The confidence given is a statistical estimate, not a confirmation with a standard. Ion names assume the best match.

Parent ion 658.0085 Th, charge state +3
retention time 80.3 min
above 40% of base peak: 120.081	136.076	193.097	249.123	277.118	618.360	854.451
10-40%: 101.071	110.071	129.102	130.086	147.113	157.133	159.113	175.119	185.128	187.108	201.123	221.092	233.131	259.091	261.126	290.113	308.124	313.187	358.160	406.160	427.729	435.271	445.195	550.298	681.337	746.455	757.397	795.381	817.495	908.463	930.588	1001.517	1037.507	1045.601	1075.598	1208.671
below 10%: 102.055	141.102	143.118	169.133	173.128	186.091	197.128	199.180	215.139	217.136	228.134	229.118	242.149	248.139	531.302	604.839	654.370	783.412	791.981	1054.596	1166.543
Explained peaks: y1 = 147.11; y3(2+) = 159.11; y6 = 618.36; y7 = 746.46; y8 = 817.50; y10 = 1045.60; y11 = 1208.67; y11(2+) = 604.84; y12(2+) = 654.37; y14(2+) = 783.41; b2 = 221.09; b3 = 308.12; y1-H2O = 129.10; y1-NH3 = 130.09; b3-H2O = 290.11; a2 = 193.10; internal GGL = 228.13; internal VEE = 358.16; internal SVEE = 445.20; imm. E = 102.06; imm. F = 120.08; imm. Y = 136.08
First choice: GYSVEEVYDLAKPFGGLK
ID confidence: very strong, 99%
Modified residues: none
Error: +2.4 ppm
From protein: Zinc finger protein 638 (ZNF638, Q14966)
Protein's organism: Homo sapiens
Residues the ladder does not order: G1-Y2, D9-L10, P13-G15, G16-L17

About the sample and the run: The sample originates from Homo sapiens. The sample: strain: VCaP; material: prostate cancer cell line. The protease used was trypsin. Instrument: Q Exactive Plus (fragmentation by HCD).